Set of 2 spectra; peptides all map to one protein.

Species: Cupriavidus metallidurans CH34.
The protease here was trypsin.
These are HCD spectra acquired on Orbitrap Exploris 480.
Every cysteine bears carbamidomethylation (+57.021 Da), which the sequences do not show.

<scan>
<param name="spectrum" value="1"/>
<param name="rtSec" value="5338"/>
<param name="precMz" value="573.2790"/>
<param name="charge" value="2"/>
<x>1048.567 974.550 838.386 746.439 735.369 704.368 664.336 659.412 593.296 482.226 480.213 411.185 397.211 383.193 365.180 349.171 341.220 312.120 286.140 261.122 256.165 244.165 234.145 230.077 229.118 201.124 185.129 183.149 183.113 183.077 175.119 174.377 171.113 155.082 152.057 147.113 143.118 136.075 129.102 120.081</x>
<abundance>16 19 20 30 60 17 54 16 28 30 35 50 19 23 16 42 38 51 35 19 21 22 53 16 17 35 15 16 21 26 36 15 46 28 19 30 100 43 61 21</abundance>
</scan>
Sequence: (pyro)-QAEVAALMDSK (confidence 0.99)
Assigned peaks:
129.102,y1-H2O
735.369,y7
664.336,y6
234.145,y2
312.120,b3
411.185,b4
349.171,y3
480.213,y4
147.113,y1
482.226,b5
155.082,a2
593.296,y5
183.077,b2
383.193,a4
256.165,AAL internal

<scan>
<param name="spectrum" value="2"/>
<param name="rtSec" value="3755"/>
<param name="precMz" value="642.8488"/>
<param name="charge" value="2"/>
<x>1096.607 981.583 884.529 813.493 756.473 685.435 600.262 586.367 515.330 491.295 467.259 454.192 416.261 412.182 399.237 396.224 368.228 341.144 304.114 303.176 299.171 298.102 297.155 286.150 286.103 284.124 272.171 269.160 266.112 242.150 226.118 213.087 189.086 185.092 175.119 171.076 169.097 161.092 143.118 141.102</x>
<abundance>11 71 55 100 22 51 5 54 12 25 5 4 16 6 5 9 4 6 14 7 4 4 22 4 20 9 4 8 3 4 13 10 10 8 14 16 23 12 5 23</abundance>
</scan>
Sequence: TSDPAGAVAVLQR (confidence 0.99)
Assigned peaks:
813.493,y8
981.583,y10
884.529,y9
586.367,y5
685.435,y6
491.295,y10^2
169.097,PA internal
141.102,PA-CO internal
756.473,y7
297.155,PAGA internal
286.103,b3-H2O
416.261,y3
171.076,b2-H2O
304.114,b3
175.119,y1
226.118,PAG internal
515.330,y4
161.092,a2
1096.607,y11
213.087,DP internal
189.086,b2
284.124,DPA internal
396.224,PAGAV internal
185.092,DP-CO internal
303.176,y2
341.144,DPAG internal
467.259,PAGAVA internal
399.237,y3-NH3
600.262,b7
286.150,y2-NH3
299.171,AGAV internal
454.192,b5-H2O
242.150,LQ internal

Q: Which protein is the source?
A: Tetratricopeptide TPR_2 repeat protein (Rmet_0292, Q1LRP8).

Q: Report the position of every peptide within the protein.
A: TSDPAGAVAVLQR (210-222), QAEVAALMDSK (452-462).

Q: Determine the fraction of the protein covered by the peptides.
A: Together they cover 24 out of 635 residues (4%).